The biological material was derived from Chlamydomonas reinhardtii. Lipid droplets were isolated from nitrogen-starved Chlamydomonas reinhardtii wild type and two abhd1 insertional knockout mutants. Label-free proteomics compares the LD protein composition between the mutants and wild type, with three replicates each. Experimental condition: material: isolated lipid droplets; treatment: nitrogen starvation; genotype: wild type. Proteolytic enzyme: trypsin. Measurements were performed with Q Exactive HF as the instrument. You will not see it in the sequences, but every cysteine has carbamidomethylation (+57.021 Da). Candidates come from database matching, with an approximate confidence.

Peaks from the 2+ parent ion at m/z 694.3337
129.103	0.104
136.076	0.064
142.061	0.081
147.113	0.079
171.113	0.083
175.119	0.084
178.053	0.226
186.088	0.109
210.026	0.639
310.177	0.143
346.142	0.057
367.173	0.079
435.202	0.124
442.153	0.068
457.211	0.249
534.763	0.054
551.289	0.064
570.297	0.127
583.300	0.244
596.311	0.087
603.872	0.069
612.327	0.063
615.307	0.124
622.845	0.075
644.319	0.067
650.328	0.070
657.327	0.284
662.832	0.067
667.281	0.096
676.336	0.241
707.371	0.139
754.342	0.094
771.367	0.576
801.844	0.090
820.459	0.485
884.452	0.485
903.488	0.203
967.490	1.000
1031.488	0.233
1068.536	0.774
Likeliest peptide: GTPTM[Oxidation]LNSLM[Oxidation]YK [very strong]
Mods: oxidation on M5 and oxidation on M10
Chemical formula: C59H98N14O20S2
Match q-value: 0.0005
Stretches of unproven order: G1-T2, P3-T4
Peak assignments: y8-CH4SO at 967.490, y9-CH4SO at 1068.536, y6 at 771.367, y7 at 884.452, y7-CH4SO at 820.459, y5 at 657.327, y3 at 457.211, y10-CH4SO++ at 583.300, y8 at 1031.488, y2 at 310.177, y6-CH4SO at 707.371, y4 at 570.297, y10++ at 615.307, y1-H2O at 129.103, y6-NH3 at 754.342, y1 at 147.113, imm Y at 136.076, internal-PTM[Oxidation] at 346.142